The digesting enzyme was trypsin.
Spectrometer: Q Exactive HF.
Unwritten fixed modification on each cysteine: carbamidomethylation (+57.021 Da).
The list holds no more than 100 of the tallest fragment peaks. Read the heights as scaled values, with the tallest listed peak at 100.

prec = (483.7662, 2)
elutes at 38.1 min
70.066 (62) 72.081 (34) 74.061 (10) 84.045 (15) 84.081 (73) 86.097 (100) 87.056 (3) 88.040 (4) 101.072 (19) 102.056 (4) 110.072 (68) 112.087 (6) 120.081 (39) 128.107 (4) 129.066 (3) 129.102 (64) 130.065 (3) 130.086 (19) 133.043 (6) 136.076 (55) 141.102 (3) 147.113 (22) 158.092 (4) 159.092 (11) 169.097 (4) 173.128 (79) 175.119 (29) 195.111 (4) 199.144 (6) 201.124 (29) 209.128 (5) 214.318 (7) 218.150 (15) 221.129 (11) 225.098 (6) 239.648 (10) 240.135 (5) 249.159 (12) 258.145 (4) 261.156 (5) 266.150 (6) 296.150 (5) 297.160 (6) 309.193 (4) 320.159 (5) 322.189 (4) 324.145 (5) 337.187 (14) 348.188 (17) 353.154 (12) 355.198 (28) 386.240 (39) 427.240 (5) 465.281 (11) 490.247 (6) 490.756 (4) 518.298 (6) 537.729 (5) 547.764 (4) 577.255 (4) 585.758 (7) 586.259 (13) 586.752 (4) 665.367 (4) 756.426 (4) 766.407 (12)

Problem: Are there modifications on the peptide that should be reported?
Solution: The answer is no.

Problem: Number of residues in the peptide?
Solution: 9 residues in total.

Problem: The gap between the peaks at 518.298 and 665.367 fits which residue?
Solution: The distance between the peaks is 147.069, which fits the residue mass of phenylalanine (F), 147.068.

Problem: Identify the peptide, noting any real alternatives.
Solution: TVTFAVSNK
Confidence: very high

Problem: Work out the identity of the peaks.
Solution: y1 = 147.11; y2 = 261.16; y3 = 348.19; y5 = 518.30; y6 = 665.37; y7 = 766.41; b2 = 201.12; y1-H2O = 129.10; y1-NH3 = 130.09; a1 = 74.06; a2 = 173.13; int(AVS-H2O) = 240.14; int(AVS) = 258.15; int(TFA) = 320.16; imm(V) = 72.08; imm(K-NH3) = 84.08; imm(N) = 87.06; imm(F) = 120.08

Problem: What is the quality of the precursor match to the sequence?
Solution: m/z (calc) = 483.7664; error = -0.4 ppm.

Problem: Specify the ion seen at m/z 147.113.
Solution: m/z 147.113 is identified as y1, representing the last residue (K), charge 1+.

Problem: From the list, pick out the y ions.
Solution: y1, y2, y3, y5, y6 and y7.

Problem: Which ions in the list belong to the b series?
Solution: b2.